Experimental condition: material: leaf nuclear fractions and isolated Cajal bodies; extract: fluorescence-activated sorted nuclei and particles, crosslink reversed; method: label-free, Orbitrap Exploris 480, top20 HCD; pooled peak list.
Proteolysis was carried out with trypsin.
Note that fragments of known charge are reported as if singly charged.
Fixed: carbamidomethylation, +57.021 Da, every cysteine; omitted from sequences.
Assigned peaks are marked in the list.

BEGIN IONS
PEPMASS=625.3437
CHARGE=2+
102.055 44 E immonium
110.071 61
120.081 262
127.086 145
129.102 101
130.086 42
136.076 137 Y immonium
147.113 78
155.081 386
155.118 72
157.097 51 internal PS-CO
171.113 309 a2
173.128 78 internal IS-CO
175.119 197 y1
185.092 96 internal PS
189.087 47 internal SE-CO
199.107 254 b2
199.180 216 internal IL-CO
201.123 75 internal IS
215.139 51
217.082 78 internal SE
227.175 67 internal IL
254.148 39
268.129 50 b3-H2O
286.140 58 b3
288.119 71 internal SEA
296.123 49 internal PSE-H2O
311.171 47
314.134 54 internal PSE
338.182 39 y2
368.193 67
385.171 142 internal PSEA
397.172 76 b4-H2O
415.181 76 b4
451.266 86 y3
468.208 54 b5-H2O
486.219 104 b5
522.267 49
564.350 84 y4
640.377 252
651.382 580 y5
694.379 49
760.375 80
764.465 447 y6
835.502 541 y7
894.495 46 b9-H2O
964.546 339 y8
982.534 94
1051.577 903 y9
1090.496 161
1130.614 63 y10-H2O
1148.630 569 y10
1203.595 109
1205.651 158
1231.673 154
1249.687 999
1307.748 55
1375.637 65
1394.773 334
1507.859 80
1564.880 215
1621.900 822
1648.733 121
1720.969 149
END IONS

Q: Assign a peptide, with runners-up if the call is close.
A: TPSEAISILYR, probability 0.99